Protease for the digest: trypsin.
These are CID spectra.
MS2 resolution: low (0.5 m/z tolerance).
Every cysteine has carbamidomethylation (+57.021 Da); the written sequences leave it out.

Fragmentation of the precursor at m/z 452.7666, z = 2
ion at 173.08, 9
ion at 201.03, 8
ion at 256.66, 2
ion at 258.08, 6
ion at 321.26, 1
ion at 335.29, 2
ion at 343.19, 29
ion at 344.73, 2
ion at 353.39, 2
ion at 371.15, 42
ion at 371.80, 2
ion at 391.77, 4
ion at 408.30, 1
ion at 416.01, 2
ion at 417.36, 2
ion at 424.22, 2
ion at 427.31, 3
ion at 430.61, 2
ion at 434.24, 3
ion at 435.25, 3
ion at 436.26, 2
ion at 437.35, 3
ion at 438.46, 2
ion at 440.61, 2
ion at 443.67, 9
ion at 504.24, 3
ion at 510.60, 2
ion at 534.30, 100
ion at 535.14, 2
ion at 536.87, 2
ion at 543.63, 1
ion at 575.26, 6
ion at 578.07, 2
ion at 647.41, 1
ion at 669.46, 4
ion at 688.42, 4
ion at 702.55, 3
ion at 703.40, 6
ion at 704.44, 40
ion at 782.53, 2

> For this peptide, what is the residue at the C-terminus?
Arginine, R.

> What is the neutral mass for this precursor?
903.519 Da, the result of (m/z minus 1.00728) times 2.

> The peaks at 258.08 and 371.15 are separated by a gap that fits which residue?
Observed 113.07, residue mass 113.08, matched to leucine or isoleucine (L/I).

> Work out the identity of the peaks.
a2 173.08, b2 201.03, b3 258.08, a4 343.19, b4 371.15, y3 437.35, precursor-H2O++ 443.67, y4 534.30, y4 iso1 535.14, y6 704.44

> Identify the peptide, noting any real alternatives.
SLGIPYVR (confidence 0.98)

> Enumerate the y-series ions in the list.
y3, y4 and y6.